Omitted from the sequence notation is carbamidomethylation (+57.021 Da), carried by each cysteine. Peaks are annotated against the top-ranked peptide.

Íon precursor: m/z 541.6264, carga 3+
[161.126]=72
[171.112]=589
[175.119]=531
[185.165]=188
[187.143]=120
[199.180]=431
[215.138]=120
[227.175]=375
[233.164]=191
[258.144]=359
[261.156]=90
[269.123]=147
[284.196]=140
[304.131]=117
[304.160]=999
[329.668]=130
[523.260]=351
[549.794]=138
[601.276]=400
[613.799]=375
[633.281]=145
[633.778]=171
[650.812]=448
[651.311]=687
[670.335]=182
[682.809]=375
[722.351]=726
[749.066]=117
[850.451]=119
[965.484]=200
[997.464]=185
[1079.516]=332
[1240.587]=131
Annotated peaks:
171.112	b2
175.119	y1
199.180	IL-28 internal
227.175	IL internal
284.196	b3
523.260	y4
613.799	y10^2+
651.311	y5
670.335	y11^2+
722.351	y6
850.451	y7
965.484	y8
1079.516	y9
Peptide call: AVILFNDKAQGYQR
Probability correct: 0.99
Mods: none; Chemical formula: C73H115N21O21; Mass error: -0.2 ppm

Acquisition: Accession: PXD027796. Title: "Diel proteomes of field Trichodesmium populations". Digestion of the proteins employed trypsin. Run on Q Exactive HF.